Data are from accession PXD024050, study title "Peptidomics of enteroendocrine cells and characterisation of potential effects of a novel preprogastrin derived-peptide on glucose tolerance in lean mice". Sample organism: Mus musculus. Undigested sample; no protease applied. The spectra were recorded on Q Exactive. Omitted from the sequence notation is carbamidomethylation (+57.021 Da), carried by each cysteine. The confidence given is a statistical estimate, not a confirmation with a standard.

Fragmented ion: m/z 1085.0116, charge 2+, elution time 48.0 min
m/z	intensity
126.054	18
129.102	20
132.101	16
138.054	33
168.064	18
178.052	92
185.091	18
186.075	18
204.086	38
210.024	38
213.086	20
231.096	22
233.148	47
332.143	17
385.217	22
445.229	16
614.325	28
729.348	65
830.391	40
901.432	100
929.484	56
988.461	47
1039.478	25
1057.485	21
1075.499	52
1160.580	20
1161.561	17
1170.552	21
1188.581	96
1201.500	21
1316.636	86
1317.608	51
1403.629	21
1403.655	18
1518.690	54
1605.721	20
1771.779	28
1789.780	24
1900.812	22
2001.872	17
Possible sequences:
#1 RLDTQDTASSLQSDSTTETI: 99%
Modifications: none | Molecular formula: C86H145N25O40 | Precursor error: +0.3 ppm | Intensity explained: 59% | Backbone bonds with an ion: 14 of 19 | Protein's organism: Mus musculus | Precursor neutral mass: 2168.009 Da
Ions assigned: 132.101 [y1] | 233.148 [y2] | 385.217 [b3] | 614.325 [b5] | 729.348 [b6] | 830.391 [b7] | 901.432 [b8] | 988.461 [b9] | 1075.499 [b10] | 1188.581 [b11] | 1316.636 [b12] | 1403.655 [b13] | 1518.690 [b14] | 1605.721 [b15] | 445.229 [y4-H2O] | 1057.485 [b10-H2O] | 1170.552 [b11-H2O] | 1160.580 [a11] | 213.086 [internal TE-H2O] | 231.096 [internal TE] | 332.143 [internal TTE]